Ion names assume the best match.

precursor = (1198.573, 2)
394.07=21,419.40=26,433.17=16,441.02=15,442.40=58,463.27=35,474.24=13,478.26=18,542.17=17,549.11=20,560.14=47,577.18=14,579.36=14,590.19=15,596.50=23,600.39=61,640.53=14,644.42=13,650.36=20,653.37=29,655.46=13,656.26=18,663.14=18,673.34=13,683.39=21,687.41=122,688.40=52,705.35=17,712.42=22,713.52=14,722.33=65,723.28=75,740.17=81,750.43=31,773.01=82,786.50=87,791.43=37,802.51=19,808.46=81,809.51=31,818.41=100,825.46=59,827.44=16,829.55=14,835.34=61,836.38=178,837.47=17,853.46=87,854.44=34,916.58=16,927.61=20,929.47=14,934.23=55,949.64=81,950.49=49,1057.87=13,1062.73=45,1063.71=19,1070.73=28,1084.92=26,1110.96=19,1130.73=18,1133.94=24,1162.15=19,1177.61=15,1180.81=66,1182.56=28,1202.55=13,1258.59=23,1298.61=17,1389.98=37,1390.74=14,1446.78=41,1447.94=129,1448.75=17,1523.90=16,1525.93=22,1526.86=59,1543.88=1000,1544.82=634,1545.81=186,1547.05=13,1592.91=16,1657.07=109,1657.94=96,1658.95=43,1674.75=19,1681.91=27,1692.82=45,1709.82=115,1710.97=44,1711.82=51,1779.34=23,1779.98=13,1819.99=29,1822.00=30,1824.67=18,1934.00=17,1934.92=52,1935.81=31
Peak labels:
m/z 600.39: y5
m/z 687.41: y6 +S
m/z 786.50: y7 +V
m/z 949.64: y8 +Y
m/z 1062.73: y9 +I
m/z 1446.78: y13
m/z 1543.88: y14 +P
m/z 1657.07: y15 +L
m/z 1819.99: y16 +Y
m/z 463.27: b4
m/z 740.17: b6 +NY
m/z 853.46: b7 +L
m/z 950.49: b8 +P
m/z 1709.82: b15
m/z 1525.93: y14-H2O
m/z 1526.86: y14-NH3
m/z 560.14: b5-NH3
m/z 722.33: b6-H2O
m/z 723.28: b6-NH3
m/z 835.34: b7-H2O
m/z 836.38: b7-NH3
m/z 1692.82: b15-NH3
m/z 712.42: a6
m/z 825.46: a7
m/z 1681.91: a15
m/z 688.40: y6 iso1
m/z 837.47: b7-NH3 iso1
m/z 854.44: b7 iso1
m/z 1063.71: y9 iso1
m/z 1544.82: y14 iso1
m/z 1657.94: y15 iso1
m/z 1710.97: b15 iso1
Best candidate: SPDYNYLPGPDDIYVSPSQIR
Confidence: near certain
Other candidates: nothing close
Mods: none
Formula: C108H158N26O36
Calculated monoisotopic mass: 2395.1332 Da
Intensity explained: 63%
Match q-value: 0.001
Order taken from the database: S1-Y4, G9-D12, P17-R21

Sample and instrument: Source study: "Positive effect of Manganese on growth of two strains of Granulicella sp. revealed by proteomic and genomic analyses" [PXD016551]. The biological material was derived from Granulicella sp. Conditions of this sample: strain: 5B5; genome: CP046444; material: cells (cytosolic protein extract); time: day 4 of growth; medium: PSYL5 medium. The protein sample was treated with trypsin for digestion. Fragmentation: CID; instrument: LTQ Orbitrap Velos. Fragment m/z values are accurate only to about 0.5.